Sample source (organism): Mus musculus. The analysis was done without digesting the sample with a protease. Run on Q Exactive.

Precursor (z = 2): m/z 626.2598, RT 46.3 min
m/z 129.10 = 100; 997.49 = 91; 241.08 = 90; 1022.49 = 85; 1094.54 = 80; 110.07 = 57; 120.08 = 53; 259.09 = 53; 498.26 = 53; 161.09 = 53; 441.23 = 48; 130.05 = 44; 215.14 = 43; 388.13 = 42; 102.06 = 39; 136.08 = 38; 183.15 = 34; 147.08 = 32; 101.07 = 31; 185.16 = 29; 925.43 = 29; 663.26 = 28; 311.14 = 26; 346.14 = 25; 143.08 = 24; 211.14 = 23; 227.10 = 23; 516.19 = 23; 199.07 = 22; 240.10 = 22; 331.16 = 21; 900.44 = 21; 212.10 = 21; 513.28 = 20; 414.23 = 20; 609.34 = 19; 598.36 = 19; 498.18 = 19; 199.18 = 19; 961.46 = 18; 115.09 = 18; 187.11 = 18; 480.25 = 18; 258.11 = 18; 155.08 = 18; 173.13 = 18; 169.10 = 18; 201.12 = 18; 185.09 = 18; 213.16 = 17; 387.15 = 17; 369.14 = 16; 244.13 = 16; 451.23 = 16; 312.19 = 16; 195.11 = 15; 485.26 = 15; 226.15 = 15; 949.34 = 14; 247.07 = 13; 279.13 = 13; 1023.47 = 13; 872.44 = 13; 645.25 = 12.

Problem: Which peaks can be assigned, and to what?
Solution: 101.07 imm. Q; 102.06 a1; 120.08 imm. F; 130.05 b1; 143.08 y2-H2O; 161.09 y2; 241.08 b2-H2O; 259.09 b2; 369.14 EEQ-H2O internal; 387.15 EEQ internal; 388.13 b3; 498.18 b4-H2O; 516.19 b4; 645.25 b5-H2O; 663.26 b5; 949.34 b9

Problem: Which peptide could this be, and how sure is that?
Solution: [Acetyl]-SEEQFGGDGAAAA (confidence 0.99)

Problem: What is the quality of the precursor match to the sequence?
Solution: Theory gives m/z 626.2598; the error is then -0.1 ppm.

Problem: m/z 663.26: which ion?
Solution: Peak at m/z 663.26, assigned b5: the first 5 residues (SEEQF), charge 1+.

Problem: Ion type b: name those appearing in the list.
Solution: b1, b2, b3, b4, b5 and b9.

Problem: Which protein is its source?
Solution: Heterogeneous nuclear ribonucleoprotein D0 (Hnrnpd, Q60668), residues 2 to 14.